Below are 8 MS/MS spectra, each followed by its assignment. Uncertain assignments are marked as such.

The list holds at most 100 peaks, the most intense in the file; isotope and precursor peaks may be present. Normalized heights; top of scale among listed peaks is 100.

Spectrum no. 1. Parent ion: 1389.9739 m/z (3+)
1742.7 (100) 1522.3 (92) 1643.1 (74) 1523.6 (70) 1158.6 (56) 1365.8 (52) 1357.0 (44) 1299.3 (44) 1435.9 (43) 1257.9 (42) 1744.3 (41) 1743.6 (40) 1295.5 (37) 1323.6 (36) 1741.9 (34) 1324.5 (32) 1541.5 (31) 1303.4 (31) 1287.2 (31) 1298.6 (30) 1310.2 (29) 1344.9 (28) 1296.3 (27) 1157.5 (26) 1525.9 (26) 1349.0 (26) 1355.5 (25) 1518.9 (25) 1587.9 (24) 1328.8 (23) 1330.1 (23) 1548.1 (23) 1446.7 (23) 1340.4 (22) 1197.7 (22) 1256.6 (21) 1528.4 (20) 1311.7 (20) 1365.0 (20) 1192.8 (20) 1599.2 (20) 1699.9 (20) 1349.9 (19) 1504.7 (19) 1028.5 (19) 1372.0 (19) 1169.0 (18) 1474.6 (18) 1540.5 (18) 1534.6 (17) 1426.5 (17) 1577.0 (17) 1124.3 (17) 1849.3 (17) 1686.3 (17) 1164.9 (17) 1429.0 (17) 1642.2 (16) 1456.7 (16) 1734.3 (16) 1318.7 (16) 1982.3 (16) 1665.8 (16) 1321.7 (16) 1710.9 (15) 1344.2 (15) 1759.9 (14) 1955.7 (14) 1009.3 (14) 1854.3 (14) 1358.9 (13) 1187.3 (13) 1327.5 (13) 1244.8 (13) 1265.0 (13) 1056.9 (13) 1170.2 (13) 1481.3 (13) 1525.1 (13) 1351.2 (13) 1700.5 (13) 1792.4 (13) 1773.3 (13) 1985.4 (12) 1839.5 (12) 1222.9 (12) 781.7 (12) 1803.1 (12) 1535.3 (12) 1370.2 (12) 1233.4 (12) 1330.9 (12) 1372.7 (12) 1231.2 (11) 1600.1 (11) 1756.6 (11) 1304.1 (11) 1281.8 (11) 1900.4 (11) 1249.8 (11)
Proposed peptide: no reliable match

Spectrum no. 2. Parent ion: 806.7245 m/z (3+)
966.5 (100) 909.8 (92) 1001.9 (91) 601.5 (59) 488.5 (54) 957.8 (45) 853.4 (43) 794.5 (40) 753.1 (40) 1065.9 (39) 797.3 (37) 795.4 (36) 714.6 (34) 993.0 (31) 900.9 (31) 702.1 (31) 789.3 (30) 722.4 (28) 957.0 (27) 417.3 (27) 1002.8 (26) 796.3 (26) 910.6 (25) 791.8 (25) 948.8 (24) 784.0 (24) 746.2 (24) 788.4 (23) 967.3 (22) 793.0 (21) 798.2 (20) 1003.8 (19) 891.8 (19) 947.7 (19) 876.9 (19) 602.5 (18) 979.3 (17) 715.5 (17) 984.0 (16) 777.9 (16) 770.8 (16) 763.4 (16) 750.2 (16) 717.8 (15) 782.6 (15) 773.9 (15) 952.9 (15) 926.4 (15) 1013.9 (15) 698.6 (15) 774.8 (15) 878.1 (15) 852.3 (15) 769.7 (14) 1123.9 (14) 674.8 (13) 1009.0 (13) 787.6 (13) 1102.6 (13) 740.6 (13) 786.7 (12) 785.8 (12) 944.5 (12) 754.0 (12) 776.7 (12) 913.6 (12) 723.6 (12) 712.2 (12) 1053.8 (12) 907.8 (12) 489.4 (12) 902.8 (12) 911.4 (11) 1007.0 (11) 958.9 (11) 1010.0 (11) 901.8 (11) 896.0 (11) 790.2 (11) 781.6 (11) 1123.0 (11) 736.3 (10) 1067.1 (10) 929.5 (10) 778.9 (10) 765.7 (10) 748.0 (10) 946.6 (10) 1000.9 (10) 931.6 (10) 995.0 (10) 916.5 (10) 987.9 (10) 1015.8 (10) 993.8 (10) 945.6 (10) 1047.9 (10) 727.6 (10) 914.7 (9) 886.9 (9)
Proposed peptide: SSDVDGEKDQASWGELLLAQNR, 0.50
Fragment assignments: 909.8 b17++, 1001.9 b19++, 601.5 y5+, 488.5 y4+, 1065.9 b20++, 714.6 y6+, 417.3 y3+, 602.5 y5+ iso1, 715.5 y6+ iso1, 489.4 y4+ iso1, 1123.0 y20++ or b21++, 916.5 b9-NH3+, 1015.8 y18++

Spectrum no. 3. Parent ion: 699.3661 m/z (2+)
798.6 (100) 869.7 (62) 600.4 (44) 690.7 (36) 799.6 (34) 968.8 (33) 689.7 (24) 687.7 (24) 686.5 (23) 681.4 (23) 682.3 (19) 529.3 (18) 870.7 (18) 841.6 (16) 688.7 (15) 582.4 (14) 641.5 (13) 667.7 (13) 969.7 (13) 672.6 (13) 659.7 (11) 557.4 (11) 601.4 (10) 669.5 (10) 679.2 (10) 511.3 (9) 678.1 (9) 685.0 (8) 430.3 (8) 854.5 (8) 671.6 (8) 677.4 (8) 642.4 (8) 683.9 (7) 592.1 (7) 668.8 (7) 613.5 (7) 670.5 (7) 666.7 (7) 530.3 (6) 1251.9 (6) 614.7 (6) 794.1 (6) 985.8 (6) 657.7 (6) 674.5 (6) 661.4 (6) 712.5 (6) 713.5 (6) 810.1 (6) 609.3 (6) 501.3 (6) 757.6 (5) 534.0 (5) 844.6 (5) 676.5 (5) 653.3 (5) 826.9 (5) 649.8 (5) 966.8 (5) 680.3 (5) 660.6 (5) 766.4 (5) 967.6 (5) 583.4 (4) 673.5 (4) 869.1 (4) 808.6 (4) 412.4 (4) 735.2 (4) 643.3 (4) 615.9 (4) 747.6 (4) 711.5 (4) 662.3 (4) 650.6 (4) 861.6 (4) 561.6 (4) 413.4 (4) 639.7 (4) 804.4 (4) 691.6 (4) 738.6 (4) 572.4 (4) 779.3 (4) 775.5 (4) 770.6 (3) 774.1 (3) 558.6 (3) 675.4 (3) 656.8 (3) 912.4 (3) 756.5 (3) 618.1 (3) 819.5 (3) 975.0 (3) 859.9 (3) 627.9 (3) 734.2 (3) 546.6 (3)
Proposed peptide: GSDGLVAPPATDAVK, 0.70
Fragment assignments: 798.6 y8+, 869.7 y9+, 600.4 b7+, 690.7 p-H2O++, 799.6 y8+ iso1, 968.8 y10+, 529.3 b6+, 870.7 y9+ iso1, 582.4 b7-H2O+, 969.7 y10+ iso1, 601.4 b7+ iso1, 669.5 a8+, 511.3 b6-H2O+, 430.3 b5+, 530.3 b6+ iso1, 583.4 b7-H2O+ iso1, 412.4 b5-H2O+

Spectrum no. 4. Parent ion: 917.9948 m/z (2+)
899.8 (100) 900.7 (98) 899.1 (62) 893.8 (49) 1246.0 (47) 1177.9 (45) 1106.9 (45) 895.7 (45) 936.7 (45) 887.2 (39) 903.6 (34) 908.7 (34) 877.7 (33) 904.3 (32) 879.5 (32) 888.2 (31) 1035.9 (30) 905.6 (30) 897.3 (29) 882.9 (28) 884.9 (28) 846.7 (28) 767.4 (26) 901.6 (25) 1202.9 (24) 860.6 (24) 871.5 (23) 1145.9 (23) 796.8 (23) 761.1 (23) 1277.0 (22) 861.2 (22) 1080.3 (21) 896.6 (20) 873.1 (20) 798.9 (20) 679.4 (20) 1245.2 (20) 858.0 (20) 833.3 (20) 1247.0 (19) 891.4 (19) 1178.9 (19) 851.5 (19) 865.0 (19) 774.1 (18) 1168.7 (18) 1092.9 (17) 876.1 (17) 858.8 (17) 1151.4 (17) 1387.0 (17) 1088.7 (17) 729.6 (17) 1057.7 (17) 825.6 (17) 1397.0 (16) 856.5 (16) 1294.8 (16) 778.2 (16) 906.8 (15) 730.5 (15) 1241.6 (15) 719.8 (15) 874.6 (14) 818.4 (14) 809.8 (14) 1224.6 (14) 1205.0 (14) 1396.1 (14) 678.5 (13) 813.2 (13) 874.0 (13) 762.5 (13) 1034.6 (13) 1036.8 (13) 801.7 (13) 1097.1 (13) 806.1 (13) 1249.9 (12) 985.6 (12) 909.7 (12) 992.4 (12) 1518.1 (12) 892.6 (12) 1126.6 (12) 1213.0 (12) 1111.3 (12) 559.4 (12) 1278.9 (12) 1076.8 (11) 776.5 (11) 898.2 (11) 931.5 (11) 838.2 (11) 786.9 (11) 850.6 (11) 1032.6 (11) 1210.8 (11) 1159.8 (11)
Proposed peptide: unidentified

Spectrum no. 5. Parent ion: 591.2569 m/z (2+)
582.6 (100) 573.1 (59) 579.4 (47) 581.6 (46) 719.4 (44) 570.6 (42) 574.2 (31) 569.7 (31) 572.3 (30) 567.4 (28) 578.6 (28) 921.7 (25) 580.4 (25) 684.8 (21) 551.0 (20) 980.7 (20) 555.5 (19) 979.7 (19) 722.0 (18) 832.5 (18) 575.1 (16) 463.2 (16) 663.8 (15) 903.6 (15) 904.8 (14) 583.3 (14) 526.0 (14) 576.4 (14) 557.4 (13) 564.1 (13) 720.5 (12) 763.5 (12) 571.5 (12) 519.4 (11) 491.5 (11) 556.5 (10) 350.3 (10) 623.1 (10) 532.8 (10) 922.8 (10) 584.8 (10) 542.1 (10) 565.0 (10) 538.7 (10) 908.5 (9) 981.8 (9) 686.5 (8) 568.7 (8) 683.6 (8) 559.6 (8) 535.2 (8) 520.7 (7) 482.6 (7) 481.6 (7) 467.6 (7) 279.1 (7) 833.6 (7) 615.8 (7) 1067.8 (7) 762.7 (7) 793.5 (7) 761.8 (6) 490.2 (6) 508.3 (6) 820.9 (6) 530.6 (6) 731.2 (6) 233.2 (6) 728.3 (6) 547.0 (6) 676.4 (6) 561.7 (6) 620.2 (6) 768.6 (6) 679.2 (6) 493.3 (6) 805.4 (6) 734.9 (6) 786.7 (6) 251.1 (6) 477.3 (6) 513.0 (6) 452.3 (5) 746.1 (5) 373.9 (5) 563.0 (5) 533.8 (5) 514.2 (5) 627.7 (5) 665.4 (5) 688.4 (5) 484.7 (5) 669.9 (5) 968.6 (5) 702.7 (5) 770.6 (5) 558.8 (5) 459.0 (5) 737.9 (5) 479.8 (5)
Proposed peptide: DYALEADDNR, 0.55
Fragment assignments: 582.6 p-H2O++, 719.4 y6+, 832.5 y7+, 463.2 b4+, 903.6 y8+, 720.5 y6+ iso1, 519.4 y4+, 350.3 b3+, 279.1 b2+, 833.6 y7+ iso1, 251.1 a2+

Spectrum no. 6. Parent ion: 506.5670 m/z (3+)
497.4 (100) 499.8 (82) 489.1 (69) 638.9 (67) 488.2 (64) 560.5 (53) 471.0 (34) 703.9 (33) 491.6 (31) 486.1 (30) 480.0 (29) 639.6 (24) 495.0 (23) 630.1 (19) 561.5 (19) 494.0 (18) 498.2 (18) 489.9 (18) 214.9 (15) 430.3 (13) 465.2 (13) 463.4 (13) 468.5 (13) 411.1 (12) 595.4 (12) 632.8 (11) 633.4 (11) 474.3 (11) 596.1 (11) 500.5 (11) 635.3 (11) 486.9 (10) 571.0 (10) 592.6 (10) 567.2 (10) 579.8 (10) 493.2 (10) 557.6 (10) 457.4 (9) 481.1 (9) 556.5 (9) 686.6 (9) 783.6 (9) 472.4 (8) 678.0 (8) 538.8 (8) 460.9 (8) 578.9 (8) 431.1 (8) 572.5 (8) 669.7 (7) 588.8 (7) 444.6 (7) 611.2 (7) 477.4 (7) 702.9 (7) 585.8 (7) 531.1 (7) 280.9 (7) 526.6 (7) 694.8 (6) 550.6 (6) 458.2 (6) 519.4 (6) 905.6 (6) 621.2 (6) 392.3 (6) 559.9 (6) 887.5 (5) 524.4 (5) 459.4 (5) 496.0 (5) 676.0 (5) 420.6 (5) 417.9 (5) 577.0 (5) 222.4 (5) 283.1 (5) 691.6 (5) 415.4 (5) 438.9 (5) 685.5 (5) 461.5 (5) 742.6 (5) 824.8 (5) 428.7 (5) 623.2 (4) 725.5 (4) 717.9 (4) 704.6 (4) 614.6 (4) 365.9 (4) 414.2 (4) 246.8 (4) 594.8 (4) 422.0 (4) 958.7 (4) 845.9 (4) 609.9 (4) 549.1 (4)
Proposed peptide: LYHEDDNAPQSTK, 0.55
Fragment assignments: 488.2 y9++, 560.5 y5+, 480.0 b8++ or y9-NH3++, 561.5 y5+ iso1, 463.4 y4+, 592.6 b10++, 686.6 b12++, 887.5 b7+, 414.2 b3+

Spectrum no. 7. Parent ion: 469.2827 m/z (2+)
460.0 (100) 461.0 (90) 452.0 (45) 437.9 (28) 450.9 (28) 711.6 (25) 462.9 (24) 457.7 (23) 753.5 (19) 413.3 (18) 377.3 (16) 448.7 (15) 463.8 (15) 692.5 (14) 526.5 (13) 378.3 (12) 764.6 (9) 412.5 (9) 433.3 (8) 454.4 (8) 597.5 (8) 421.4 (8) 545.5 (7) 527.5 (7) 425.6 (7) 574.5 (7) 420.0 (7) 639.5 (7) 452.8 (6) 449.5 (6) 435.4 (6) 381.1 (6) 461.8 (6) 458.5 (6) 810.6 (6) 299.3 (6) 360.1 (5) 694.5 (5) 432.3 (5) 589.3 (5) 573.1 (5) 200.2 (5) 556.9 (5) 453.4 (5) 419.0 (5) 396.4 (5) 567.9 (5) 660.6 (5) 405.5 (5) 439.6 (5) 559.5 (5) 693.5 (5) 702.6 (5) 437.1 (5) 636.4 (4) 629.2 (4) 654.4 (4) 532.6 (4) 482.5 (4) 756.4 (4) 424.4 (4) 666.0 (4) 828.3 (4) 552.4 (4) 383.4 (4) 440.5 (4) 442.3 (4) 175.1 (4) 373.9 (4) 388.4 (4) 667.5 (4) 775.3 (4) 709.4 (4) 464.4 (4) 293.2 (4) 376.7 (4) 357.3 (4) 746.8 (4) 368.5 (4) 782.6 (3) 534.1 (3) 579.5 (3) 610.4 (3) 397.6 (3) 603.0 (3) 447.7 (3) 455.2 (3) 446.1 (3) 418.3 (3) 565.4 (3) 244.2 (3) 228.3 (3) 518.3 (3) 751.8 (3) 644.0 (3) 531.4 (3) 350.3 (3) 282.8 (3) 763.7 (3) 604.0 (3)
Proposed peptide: LANILHTR, 0.30
Fragment assignments: 460.0 p-H2O++, 753.5 y6+, 413.3 y3+, 377.3 y6++, 526.5 y4+, 412.5 b4+, 639.5 y5+, 299.3 b3+

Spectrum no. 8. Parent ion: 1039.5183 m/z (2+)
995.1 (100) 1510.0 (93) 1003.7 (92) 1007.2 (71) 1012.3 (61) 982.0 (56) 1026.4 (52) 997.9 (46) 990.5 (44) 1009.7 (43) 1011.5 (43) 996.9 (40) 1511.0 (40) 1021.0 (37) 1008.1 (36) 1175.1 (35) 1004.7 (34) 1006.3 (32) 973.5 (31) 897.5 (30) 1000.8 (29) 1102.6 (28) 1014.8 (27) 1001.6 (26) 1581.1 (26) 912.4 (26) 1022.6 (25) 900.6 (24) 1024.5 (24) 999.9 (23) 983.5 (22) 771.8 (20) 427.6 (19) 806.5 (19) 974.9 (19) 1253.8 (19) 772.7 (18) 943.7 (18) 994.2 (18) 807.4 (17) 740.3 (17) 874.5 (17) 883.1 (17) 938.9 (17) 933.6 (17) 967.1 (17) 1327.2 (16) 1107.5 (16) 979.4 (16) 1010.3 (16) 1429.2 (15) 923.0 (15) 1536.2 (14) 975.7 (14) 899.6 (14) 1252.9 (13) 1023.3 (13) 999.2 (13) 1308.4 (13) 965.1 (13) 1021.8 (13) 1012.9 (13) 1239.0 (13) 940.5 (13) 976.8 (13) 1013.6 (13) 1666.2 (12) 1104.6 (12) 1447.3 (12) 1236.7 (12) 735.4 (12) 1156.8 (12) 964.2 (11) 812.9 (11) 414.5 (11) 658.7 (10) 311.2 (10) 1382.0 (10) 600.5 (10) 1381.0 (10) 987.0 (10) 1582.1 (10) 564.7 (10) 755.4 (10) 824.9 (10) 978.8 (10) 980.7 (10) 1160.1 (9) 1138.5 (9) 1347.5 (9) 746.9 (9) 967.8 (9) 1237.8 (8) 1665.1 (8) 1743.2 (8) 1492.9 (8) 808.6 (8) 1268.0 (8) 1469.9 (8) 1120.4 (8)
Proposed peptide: no confident match

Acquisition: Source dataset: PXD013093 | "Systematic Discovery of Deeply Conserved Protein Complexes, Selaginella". Organism(s): Selaginella moellendorffii. Digestion was done with trypsin. The instrument in this experiment was Orbitrap Fusion Lumos. Fragments were measured at unit resolution, so match them within 0.5 m/z.